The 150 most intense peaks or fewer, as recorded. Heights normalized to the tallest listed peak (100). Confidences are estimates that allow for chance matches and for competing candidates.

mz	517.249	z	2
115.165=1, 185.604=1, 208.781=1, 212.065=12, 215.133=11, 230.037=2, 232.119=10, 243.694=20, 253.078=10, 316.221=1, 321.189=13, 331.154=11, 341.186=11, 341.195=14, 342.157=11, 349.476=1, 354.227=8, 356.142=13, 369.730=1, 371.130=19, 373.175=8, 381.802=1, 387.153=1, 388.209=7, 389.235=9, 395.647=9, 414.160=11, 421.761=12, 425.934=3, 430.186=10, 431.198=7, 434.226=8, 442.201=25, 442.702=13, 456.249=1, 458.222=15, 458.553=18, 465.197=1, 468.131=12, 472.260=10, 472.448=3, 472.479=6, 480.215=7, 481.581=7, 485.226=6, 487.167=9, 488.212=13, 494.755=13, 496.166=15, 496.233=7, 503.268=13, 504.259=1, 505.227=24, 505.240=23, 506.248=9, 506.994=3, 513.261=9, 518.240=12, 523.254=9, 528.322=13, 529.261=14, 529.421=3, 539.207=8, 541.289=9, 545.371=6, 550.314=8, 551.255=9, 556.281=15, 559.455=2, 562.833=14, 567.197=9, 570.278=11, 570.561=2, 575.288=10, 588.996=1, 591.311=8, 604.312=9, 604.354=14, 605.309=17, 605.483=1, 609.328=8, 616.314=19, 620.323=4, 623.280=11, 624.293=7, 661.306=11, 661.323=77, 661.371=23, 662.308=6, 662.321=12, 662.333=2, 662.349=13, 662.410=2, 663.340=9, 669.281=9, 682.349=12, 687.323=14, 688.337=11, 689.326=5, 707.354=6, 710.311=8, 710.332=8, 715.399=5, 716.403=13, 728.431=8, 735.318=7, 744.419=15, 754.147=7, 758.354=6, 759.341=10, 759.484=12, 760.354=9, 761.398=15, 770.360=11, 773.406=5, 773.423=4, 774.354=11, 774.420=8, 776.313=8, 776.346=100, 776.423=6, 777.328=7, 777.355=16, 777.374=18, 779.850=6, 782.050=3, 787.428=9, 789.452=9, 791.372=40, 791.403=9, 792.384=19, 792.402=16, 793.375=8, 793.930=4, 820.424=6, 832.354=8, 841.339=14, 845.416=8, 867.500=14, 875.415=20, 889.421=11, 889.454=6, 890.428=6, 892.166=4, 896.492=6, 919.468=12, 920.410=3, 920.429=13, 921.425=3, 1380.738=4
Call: [Carbamidomethyl]-SLDGVTNDR [highly likely, 85%]
Modified residues: carbamidomethylation on the N-terminus; Elemental formula: C40H68N14O18; Monoisotopic mass: 1032.4836 Da; Share of listed intensity explained: 21%; From protein: 7-dehydrocholesterol reductase (DHCR7, Q9UBM7)
Assigned peaks:
- 373.175: b3
- 430.186: b4
- 488.212: y4-17
- 505.240: y4
- 506.248: y4 13C
- 529.261: b5
- 604.312: y5
- 661.323: y6
- 662.321: y6 13C
- 758.354: y7-18
- 759.341: y7-17
- 776.346: y7
- 777.355: y7 13C
- 889.421: y8
- 890.428: y8 13C

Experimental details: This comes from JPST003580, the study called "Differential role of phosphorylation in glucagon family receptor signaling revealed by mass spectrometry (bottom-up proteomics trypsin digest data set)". The sample comes from Homo sapiens. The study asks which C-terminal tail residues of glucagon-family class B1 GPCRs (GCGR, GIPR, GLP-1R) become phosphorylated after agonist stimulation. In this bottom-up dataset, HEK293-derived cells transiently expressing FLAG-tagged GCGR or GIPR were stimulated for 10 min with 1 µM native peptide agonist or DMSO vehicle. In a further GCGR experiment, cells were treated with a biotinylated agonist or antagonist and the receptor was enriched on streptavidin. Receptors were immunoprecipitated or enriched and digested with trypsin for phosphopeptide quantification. Recorded for this sample: strain: FreeStyle 293-F; material: cells; treatment: biotinylated GCGR agonist; dose: 1 µM; time: 10 min. The sample was digested using trypsin.